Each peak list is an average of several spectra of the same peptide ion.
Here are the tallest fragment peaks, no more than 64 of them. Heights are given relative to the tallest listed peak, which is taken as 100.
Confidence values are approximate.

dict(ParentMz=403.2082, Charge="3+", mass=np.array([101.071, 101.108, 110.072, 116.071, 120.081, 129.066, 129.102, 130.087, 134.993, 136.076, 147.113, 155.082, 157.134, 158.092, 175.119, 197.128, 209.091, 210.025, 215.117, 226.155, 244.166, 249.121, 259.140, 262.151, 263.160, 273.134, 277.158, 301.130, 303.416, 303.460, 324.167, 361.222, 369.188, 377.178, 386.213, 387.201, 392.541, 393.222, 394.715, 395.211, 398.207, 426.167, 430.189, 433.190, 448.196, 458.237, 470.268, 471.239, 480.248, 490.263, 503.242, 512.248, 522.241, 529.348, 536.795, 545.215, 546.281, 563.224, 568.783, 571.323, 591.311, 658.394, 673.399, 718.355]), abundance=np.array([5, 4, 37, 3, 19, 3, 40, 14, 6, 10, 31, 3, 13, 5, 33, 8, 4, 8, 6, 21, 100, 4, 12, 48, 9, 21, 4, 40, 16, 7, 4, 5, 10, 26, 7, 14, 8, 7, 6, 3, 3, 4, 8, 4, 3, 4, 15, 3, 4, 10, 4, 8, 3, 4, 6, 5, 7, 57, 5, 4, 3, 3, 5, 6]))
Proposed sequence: ALREM(ox)TLDSR, probability 0.99
Formula: C48H86N16O18S
Calculated monoisotopic mass: 1206.6027 Da
Bonds covered: 8 of 9
Protein match: UDP-N-acetylmuramoyl-L-alanyl-D-glutamate--2,6-diaminopimelate ligase (murE, P22188)
Taxon: Escherichia coli
Order not fixed by the main ion series: R3-E4
Peak identities: {"a2": 157.134, "y1-NH3": 158.092, "y1": 175.119, "y2": 262.151, "y2 isotope": 263.160, "y3": 377.178, "int REM(ox)": 433.190, "b4": 470.268, "y8-CH4SO++": 480.248, "y4": 490.263, "y8-H2O++": 503.242, "y8++": 512.248, "y9-CH4SO++": 536.795, "y9++": 568.783, "y5": 591.311, "b6": 718.355}

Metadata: The sample was sourced from Escherichia coli. Note that fragmentation was by HCD.